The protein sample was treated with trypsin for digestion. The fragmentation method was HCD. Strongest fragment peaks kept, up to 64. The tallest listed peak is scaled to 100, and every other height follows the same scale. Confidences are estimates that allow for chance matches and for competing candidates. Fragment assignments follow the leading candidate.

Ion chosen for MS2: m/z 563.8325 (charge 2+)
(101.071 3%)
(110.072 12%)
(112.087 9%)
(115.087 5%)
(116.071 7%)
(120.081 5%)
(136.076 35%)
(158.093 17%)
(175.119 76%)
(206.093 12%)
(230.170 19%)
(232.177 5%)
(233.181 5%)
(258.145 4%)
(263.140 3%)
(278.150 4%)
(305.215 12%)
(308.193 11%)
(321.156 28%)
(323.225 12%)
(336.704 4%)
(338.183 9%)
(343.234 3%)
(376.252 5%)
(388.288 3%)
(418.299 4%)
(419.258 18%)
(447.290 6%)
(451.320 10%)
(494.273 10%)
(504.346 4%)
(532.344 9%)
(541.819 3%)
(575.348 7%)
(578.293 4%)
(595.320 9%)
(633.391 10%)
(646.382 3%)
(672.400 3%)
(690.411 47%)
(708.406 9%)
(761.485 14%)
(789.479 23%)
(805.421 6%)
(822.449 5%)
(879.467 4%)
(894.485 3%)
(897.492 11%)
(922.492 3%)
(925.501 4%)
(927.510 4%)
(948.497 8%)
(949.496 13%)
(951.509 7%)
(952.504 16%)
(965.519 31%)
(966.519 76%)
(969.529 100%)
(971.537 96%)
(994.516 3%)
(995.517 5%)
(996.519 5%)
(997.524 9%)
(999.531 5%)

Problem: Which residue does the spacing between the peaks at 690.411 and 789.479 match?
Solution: Delta = 99.068; match: valine (V) (residue mass 99.068).

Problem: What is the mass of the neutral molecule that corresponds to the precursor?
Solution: Take the m/z, subtract 1.00728, multiply what remains by 2, and you get 1125.650 Da.

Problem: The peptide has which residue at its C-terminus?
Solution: Arginine, i.e. R.

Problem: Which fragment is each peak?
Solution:
mz,ion
175.119,y1 +R
338.183,y2 +Y
494.273,y4 +GV
595.320,y5 +T
708.406,y6 +L
419.258,b1 +[TMTpro]-N
532.344,b2 +L
633.391,b3 +T
690.411,b4 +G
789.479,b5 +V
158.093,y1-NH3
321.156,y2-NH3
578.293,y5-NH3
672.400,b4-H2O
504.346,a2
761.485,a5
258.145,int. TGV
112.087,immonium R-NH3
136.076,immonium Y
305.215,tag ion

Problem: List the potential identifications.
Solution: [TMTpro]-NLTGVYR [99%]

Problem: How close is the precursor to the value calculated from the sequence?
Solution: Referenced to the computed m/z of 563.8306, the error is +3.3 ppm.

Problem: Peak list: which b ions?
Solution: b1, b2, b3, b4 and b5.

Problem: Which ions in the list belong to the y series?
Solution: y1, y2, y4, y5 and y6.

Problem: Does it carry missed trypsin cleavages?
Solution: None were missed.